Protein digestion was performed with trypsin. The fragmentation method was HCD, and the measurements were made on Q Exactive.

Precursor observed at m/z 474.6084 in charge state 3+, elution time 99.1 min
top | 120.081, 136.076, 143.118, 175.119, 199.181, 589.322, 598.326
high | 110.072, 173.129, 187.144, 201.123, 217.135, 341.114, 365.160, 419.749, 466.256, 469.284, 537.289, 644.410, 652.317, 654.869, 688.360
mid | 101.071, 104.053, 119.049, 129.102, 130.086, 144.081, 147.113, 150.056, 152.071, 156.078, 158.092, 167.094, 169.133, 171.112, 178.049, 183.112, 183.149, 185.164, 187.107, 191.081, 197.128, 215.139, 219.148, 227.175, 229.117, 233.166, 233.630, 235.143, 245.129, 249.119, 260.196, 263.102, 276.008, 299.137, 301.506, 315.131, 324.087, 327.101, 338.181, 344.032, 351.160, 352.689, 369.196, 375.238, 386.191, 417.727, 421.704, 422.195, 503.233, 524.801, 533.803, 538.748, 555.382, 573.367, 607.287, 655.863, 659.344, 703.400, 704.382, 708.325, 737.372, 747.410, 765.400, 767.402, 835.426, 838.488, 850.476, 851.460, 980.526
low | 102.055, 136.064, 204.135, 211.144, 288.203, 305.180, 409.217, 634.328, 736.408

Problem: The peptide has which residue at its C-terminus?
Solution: R, that is, arginine.

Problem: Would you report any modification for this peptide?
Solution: Yes, this peptide carries carbamidomethylation on H6.

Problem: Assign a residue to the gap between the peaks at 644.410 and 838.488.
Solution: Spacing 194.078 -> histidine (H) with carbamidomethylation, residue mass 194.080.

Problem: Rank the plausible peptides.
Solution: LIEEVH(cam)AVVTVR (90%)

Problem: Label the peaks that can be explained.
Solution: 102.055 E immonium, 110.072 H immonium, 158.092 y1-NH3, 175.119 y1, 199.181 a2, 227.175 b2, 375.238 y3, 419.749 y7²⁺, 469.284 y8²⁺, 524.801 y9-H2O²⁺, 533.803 y9²⁺, 589.322 y10-H2O²⁺, 598.326 y10²⁺, 644.410 y6, 654.869 y11²⁺, 838.488 y7

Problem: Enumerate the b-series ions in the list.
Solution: b2.

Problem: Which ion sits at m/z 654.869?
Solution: The peak at m/z 654.869 belongs to y11²⁺, i.e. the last 11 residues (IEEVHAVVTVR), charge 2+.